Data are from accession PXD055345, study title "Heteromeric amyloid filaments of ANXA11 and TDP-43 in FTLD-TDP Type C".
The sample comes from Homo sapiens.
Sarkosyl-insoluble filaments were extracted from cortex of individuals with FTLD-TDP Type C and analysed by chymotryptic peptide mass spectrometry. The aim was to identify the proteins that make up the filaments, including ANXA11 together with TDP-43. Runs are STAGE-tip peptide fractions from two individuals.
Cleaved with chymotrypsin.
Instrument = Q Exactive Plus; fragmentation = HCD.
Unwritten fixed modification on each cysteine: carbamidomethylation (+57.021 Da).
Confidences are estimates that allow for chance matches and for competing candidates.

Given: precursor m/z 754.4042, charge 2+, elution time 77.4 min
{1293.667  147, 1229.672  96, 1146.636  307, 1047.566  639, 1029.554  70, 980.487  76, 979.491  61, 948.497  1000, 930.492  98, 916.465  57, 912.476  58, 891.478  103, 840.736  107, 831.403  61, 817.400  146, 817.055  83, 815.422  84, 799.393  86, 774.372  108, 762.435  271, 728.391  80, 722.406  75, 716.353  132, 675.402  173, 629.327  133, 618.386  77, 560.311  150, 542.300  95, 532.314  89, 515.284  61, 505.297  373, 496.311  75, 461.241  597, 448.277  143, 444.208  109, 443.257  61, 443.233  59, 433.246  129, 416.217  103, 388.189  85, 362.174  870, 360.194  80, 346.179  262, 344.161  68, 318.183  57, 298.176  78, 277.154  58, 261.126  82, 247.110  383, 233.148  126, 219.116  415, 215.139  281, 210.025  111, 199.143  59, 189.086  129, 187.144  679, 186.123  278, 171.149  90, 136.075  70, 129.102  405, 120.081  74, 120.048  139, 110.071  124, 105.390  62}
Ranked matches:
1) TLM(+15.99)VVGESGLGKSTL - 99%
Modifications: oxidation on M3; Molecular formula: C64H114N16O23S; Calculated monoisotopic mass: 1506.7963 Da; Error: -1.7 ppm; Matched intensity: 77%; Cleavages seen: 11 of 14; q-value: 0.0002; Order not shown by the fragments: T1-L2, K12-S13, T14-L15
Fragment assignments: 171.149 -> internal VV-CO | 186.123 -> internal GK | 187.144 -> a2 | 189.086 -> internal ST | 199.143 -> internal VV | 215.139 -> b2 | 219.116 -> internal M(+15.99)V-CO | 233.148 -> y2 | 247.110 -> internal M(+15.99)V | 261.126 -> internal LM(+15.99) | 298.176 -> b3-CH4SO | 344.161 -> b3-H2O | 346.179 -> internal M(+15.99)VV | 360.194 -> internal LM(+15.99)V | 362.174 -> b3 | 433.246 -> a4 | 443.233 -> b4-H2O | 448.277 -> y4 | 461.241 -> b4 | 496.311 -> b5-CH4SO | 505.297 -> y5 | 515.284 -> y11-H2O++ | 532.314 -> a5 | 542.300 -> b5-H2O | 560.311 -> b5 | 618.386 -> y6 | 629.327 -> b13-H2O++ | 675.402 -> y7 | 722.406 -> precursor-CH4SO++ | 762.435 -> y8 | 891.478 -> y9 | 930.492 -> y10-H2O | 948.497 -> y10 | 1029.554 -> y11-H2O | 1047.566 -> y11 | 1146.636 -> y12 | 1229.672 -> y13-CH4SO | 1293.667 -> y13